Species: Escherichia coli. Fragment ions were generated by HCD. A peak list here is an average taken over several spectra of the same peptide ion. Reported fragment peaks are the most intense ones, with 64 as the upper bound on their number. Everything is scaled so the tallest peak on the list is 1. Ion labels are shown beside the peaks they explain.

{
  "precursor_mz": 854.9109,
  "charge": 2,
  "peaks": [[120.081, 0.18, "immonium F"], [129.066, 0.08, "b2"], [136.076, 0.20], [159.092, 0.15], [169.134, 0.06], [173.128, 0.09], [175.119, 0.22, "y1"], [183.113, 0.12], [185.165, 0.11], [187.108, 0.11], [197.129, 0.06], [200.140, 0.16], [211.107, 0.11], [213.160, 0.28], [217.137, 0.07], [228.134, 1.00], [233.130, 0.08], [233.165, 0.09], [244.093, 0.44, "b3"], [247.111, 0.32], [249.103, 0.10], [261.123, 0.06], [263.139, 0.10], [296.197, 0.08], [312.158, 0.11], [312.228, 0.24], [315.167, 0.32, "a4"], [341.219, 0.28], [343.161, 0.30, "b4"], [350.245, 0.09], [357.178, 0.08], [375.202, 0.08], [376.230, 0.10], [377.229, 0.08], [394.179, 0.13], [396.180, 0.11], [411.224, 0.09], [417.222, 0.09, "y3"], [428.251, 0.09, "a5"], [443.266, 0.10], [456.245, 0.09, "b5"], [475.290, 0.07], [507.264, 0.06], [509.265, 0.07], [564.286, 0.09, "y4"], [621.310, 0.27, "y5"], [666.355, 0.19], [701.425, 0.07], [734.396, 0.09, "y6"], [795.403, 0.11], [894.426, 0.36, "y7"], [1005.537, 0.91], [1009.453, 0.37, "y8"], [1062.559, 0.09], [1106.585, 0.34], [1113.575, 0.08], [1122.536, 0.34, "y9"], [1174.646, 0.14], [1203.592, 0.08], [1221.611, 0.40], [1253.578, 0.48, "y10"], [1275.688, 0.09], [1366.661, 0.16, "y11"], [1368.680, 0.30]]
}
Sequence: GADVIMLDC(+57.02)LGFNQR - 99%
Modifications: carbamidomethylation on C9; Monoisotopic mass: 1707.8073 Da; Share of listed intensity explained: 34%; Backbone bonds with an ion: 12 of 14